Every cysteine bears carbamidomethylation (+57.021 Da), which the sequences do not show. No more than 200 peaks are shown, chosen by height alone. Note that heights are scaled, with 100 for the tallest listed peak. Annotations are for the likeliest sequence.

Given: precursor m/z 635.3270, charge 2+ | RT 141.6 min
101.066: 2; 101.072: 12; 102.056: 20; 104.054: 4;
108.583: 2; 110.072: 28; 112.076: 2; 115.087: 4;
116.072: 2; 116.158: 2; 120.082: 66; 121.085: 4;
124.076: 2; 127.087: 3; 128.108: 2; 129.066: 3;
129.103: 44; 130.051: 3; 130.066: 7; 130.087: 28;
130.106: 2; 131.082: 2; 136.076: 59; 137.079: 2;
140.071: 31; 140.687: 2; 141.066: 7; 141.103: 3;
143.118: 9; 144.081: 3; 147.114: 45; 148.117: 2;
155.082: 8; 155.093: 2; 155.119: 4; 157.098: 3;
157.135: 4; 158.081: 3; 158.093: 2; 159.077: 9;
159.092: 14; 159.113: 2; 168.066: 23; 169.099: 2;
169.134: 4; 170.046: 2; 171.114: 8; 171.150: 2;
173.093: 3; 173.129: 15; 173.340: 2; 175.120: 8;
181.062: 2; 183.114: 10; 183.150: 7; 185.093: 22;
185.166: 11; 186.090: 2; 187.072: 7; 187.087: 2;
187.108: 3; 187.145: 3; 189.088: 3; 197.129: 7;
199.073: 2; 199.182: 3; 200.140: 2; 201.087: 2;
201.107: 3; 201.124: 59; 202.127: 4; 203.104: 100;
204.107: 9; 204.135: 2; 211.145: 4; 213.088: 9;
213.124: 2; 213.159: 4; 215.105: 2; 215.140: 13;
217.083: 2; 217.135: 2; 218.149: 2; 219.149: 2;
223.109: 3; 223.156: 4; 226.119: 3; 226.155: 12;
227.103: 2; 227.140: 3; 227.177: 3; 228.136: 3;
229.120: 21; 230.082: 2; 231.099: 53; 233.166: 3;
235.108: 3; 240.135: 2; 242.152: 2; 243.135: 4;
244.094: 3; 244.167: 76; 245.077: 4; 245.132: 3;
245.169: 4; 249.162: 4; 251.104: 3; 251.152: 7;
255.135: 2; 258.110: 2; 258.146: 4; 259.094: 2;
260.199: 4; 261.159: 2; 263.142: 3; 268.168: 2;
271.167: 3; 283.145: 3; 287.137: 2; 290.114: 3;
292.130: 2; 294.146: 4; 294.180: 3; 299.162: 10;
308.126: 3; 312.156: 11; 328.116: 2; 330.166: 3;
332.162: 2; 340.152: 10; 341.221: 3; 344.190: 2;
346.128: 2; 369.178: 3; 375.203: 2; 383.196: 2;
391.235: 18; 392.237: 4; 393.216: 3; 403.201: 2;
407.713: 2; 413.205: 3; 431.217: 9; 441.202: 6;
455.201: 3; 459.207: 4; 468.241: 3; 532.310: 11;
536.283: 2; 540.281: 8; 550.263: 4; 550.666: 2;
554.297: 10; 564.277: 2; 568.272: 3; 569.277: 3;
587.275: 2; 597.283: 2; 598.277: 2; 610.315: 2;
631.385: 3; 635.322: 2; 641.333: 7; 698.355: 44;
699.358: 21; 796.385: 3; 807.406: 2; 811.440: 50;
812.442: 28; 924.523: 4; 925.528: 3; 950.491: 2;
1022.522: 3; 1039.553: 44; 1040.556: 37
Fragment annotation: y1 at 147.114; y2 at 244.167; y3 at 391.235; y4 at 554.297; y5 at 641.333; y6 at 698.355; y7 at 811.440; y8 at 924.523; y9 at 1039.553; b2 at 231.099; b3 at 346.128; b4 at 459.207; y1-H2O at 129.103; y1-NH3 at 130.087; y2-H2O at 226.155; y2-NH3 at 227.140; y9-NH3 at 1022.522; b2-H2O at 213.088; b3-H2O at 328.116; b4-H2O at 441.202; a2 at 203.104; a4 at 431.217; prec++ at 635.322; int LG-CO at 143.118; int LG at 171.114; int LL-CO at 199.182; int N[Deamidated]L-CO at 201.124; int EN[Deamidated]-CO at 217.083; int FP-CO at 217.135; int SY-CO at 223.109; int LL at 227.177; int N[Deamidated]L at 229.120; int LGS-H2O at 240.135; int EN[Deamidated] at 245.077; int FP at 245.132; int SY at 251.104; int LGS at 258.146; int GSY-H2O at 290.114; int GSY at 308.126; Imm-E at 102.056; Imm-F at 120.082; Imm-Y at 136.076; Imm-F iso1 at 121.085; Imm-Y iso1 at 137.079; y1 iso1 at 148.117; int N[Deamidated]L-CO iso1 at 202.127; a2 iso1 at 204.107; y2 iso1 at 245.169; y3 iso1 at 392.237; y6 iso1 at 699.358; y7 iso1 at 812.442; y8 iso1 at 925.528; y9 iso1 at 1040.556
Top candidate: TEN[Deamidated]LLGSYFPK, probability 0.99
Monoisotopic mass: 1268.6289 Da; Precursor error: +8.3 ppm; Matched intensity: 64%; Order not shown by the fragments: T1-E2

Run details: Origin (species): Homo sapiens. Experimental condition: method: Q Exactive, LC-MS/MS. Digested with trypsin. Ions fragmented via HCD.